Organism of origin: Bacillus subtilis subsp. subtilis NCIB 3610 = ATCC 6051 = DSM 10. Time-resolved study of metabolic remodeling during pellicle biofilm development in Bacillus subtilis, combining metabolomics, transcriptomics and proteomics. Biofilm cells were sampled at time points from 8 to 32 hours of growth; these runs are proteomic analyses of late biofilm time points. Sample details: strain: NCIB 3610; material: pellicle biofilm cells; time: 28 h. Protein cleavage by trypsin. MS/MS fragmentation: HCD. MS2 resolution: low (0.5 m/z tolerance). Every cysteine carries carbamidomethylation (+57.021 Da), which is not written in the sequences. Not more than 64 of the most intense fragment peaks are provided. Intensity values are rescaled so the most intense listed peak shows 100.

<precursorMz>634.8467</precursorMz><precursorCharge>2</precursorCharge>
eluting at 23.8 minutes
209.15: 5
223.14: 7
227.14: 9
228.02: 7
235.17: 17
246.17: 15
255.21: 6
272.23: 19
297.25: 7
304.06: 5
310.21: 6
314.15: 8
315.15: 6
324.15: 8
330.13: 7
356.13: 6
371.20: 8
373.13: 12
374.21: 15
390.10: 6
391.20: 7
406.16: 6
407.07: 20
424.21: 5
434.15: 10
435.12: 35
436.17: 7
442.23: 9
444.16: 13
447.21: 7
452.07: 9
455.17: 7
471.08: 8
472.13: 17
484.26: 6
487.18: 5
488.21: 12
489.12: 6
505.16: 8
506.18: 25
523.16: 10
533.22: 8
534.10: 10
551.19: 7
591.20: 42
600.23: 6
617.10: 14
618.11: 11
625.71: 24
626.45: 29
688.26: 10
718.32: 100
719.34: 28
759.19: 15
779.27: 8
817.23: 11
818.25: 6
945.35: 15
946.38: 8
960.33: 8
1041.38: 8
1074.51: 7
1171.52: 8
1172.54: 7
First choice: QGEHVPHLVPR, 0.99
Mods: none
Monoisotopic mass: 1267.6786 Da
Error: +0.2 ppm
Bonds covered: 5 of 10
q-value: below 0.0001
Protein match: Methylthioribose kinase (mtnK, O31663)
Position in protein: 91-101
Observed mass: 1267.679 Da
Residues whose order the peaks leave open: Q1-H4, P6-H7, P10-R11
Peak identities:
  255.21 y2-NH3
  272.23 y2
  371.20 y3
  424.21 a4
  434.15 b4-H2O
  435.12 b4-NH3
  436.17 b4-NH3 13C
  452.07 b4
  484.26 y4
  523.16 a5
  533.22 b5-H2O or y9-H2O++
  534.10 b5-NH3
  551.19 b5
  625.71 precursor-H2O++
  718.32 y6
  719.34 y6 13C
  817.23 y7
  818.25 y7 13C